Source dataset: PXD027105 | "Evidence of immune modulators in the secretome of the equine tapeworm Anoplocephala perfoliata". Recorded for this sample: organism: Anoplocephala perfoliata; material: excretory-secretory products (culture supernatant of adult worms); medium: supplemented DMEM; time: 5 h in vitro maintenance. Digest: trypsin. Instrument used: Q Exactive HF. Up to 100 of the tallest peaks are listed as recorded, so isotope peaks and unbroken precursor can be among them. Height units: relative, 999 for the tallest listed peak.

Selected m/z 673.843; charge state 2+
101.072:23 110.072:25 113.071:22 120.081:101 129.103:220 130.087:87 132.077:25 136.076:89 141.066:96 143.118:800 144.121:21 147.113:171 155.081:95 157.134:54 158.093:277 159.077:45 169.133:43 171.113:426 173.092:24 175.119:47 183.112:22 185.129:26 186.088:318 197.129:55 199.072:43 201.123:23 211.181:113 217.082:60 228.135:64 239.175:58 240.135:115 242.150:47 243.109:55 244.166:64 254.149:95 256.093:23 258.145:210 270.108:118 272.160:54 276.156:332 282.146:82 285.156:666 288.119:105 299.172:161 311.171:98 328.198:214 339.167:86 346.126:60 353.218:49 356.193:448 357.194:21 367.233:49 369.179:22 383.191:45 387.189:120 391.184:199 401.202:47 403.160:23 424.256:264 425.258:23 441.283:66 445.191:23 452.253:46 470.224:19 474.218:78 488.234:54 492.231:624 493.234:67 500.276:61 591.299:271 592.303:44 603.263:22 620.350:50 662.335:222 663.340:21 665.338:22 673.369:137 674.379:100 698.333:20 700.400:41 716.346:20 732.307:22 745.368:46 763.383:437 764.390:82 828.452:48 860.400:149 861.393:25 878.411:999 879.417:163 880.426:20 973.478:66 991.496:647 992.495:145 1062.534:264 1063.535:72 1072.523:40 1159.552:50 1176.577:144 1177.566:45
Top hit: GLNALDTAVTDEK 0.99
Modified residues: none
Elemental formula: C56H95N15O23
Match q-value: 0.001
Neutral mass: 1345.671 Da
Fragment assignments: 147.11 (y1) | 276.16 (y2) | 391.18 (y3) | 492.23 (y4) | 591.30 (y5) | 662.34 (y6) | 763.38 (y7) | 878.41 (y8) | 991.50 (y9) | 1062.53 (y10) | 1176.58 (y11) | 171.11 (b2) | 285.16 (b3) | 356.19 (b4) | 129.10 (y1-H2O) | 130.09 (y1-NH3) | 258.15 (y2-H2O) | 474.22 (y4-H2O) | 745.37 (y7-H2O) | 860.40 (y8-H2O) | 861.39 (y8-NH3) | 973.48 (y9-H2O) | 1159.55 (y11-NH3) | 339.17 (b4-NH3) | 452.25 (b5-NH3) | 143.12 (a2) | 328.20 (a4) | 155.08 (internal TA-H2O) | 157.13 (internal AL-CO) | 158.09 (internal NA-CO) | 173.09 (internal TA) | 183.11 (internal VT-H2O) | 185.13 (internal AL) | 186.09 (internal NA) | 199.07 (internal DT-H2O) | 201.12 (internal VT) | 217.08 (internal DT) | 228.14 (internal LN) | 254.15 (internal TAV-H2O) | 270.11 (internal DTA-H2O) | 272.16 (internal TAV) | 288.12 (internal DTA) | 299.17 (internal LNA) | 346.13 (internal TDE) | 387.19 (internal DTAV) | 401.20 (internal ALDT) | 445.19 (internal VTDE) | 144.12 (a2 isotope) | 357.19 (b4 isotope) | 493.23 (y4 isotope) | 592.30 (y5 isotope) | 663.34 (y6 isotope) | 764.39 (y7 isotope) | 879.42 (y8 isotope) | 880.43 (y8 2nd isotope) | 992.50 (y9 isotope) | 1063.54 (y10 isotope)